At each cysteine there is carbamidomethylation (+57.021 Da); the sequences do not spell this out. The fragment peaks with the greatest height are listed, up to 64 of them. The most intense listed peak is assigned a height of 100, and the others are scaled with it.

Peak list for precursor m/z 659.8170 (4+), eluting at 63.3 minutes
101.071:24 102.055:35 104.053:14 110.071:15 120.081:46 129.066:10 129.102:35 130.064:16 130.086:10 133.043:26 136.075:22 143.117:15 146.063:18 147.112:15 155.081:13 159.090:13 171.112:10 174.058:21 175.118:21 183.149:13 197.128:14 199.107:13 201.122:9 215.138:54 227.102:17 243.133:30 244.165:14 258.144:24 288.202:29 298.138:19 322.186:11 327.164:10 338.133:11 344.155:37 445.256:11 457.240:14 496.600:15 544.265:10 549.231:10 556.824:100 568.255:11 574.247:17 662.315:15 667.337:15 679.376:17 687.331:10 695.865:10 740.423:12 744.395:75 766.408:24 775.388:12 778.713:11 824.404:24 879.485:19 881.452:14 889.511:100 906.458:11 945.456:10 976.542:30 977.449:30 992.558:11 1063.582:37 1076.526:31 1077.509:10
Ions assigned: [(556.824, "y9^2+"), (744.395, "y12^2+"), (120.081, "imm(F)"), (102.055, "imm(E)"), (133.043, "imm(C(cam))"), (824.404, "y13^2+"), (136.075, "imm(Y)"), (175.118, "y1"), (174.058, "b1"), (298.138, "int(PEA)"), (146.063, "a1"), (574.247, "int(PEAFE)"), (110.071, "imm(H)"), (496.600, "y12^3+"), (104.053, "imm(M)"), (778.713, "y19^3+"), (687.331, "int(PEAFEI)"), (695.865, "y11^2+")]
Suggested sequence: (+42.01)-MEPEAFEICPYDPHHRIPLSR
Posterior probability: 0.90
PTMs: acetylation on the N-terminus
Theoretical neutral mass: 2635.2312 Da
Share of listed intensity explained: 36%
Bond coverage: 7 of 20
Protein match: Gametocyte-specific factor 1-like (GTSF1L, Q9H1H1)
Location: 1-21
Observed mass: 2635.239 Da

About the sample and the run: Species of origin: Homo sapiens. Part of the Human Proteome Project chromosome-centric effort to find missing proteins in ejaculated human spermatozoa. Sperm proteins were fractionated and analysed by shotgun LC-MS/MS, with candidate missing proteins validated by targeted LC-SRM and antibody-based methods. Conditions of this sample: material: ejaculated spermatozoa. The peptides result from digestion with trypsin. Fragmentation type: HCD.